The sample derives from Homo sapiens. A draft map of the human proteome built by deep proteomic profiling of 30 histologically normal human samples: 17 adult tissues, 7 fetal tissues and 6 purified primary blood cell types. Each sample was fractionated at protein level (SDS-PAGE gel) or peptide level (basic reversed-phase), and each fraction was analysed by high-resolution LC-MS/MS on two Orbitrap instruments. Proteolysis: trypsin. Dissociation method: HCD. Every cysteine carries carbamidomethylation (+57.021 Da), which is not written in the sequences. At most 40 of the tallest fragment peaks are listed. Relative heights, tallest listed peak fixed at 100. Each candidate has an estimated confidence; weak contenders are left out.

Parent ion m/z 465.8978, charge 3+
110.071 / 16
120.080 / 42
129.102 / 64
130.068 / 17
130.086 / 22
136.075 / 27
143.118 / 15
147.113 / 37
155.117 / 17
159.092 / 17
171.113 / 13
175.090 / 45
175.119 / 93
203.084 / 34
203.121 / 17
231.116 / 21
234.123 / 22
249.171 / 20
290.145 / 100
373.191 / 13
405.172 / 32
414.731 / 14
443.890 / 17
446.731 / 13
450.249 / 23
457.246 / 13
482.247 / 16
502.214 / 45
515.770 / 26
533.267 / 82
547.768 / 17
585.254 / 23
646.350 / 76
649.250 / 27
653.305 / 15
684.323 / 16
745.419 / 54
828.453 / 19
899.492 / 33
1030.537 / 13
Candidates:
#1 MAVMAM(+15.99)VIKDDR - secure, 98%
Calculated monoisotopic mass: 1394.6720 Da | Error: -0.3 ppm | Matched intensity: 63% | Bond coverage: 10 of 11 | Protein: 5'-deoxynucleotidase HDDC2 (HDDC2, Q7Z4H3) | Taxon: Homo sapiens | Order not fixed by the main ion series: M1-A2
Peak annotations:
110.071 / 16 "?"
120.080 / 42 "?"
129.102 / 64 "?"
130.068 / 17 "?"
130.086 / 22 "?"
136.075 / 27 "?"
143.118 / 15 "AV-CO internal"
147.113 / 37 "?"
155.117 / 17 "?"
159.092 / 17 "?"
171.113 / 13 "AV internal"
175.090 / 45 "a2"
175.119 / 93 "y1"
203.084 / 34 "b2"
203.121 / 17 "VM-CO internal"
231.116 / 21 "VM internal"
234.123 / 22 "?"
249.171 / 20 "?"
290.145 / 100 "y2"
373.191 / 13 "AVMA internal"
405.172 / 32 "y3"
414.731 / 14 "y7-CH4SO^2"
443.890 / 17 "?"
446.731 / 13 "y7^2"
450.249 / 23 "y8-CH4SO^2"
457.246 / 13 "?"
482.247 / 16 "y8^2"
502.214 / 45 "?"
515.770 / 26 "y9-CH4SO^2"
533.267 / 82 "y4"
547.768 / 17 "y9^2"
585.254 / 23 "?"
646.350 / 76 "y5"
649.250 / 27 "?"
653.305 / 15 "?"
684.323 / 16 "?"
745.419 / 54 "y6"
828.453 / 19 "y7-CH4SO"
899.492 / 33 "y8-CH4SO"
1030.537 / 13 "y9-CH4SO"